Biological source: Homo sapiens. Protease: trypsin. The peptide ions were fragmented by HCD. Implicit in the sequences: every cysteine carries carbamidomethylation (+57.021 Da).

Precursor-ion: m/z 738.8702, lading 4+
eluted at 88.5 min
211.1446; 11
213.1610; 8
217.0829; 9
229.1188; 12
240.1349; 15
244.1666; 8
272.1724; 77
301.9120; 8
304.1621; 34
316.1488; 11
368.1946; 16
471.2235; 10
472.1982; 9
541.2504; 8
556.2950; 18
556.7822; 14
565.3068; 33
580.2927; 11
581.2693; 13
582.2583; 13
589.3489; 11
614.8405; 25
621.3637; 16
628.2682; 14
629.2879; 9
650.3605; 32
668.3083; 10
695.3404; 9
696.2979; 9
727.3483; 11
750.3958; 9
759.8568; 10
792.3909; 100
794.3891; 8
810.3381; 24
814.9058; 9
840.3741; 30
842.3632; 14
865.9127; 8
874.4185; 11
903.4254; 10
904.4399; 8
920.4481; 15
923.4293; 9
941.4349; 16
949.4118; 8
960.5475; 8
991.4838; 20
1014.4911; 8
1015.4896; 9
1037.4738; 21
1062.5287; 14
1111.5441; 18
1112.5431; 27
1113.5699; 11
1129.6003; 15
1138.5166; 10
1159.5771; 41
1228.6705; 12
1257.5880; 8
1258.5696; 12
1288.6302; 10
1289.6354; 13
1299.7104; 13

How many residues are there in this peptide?
It has 26 residues.

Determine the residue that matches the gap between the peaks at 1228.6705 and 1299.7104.
Observed 71.0399, residue mass 71.0371, matched to alanine (A).

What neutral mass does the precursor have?
By the relation M = (m/z − 1.00728) × 4, M is 2951.452 Da.

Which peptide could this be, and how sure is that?
PLIQHPIDSQVAMSEFPAAQPLYDER (high)

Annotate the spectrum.
b2 (211.1446) | int. SE (217.0829) | int. ID (229.1188) | int. PAA (240.1349) | y2 (304.1621) | int. IDS (316.1488) | int. PAAQ (368.1946) | b10-H2O++ (556.2950) | b10++ (565.3068) | y10++ (580.2927) | y4 (582.2583) | b5 (589.3489) | b11++ (614.8405) | b12++ (650.3605) | y5 (695.3404) | b14-H2O++ (750.3958) | y6 (792.3909) | b15-H2O++ (814.9058) | y7-NH3 (903.4254) | y7 (920.4481) | y8 (991.4838) | y9 (1062.5287) | b10 (1129.6003) | y10 (1159.5771) | b11 (1228.6705) | y11-H2O (1288.6302) | y11-NH3 (1289.6354) | b12 (1299.7104)

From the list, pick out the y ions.
y2, y4, y5, y6, y7, y8, y9 and y10.

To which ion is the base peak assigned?
The signal at m/z 792.3909 corresponds to y6, namely the last 6 residues (PLYDER), charge 1+.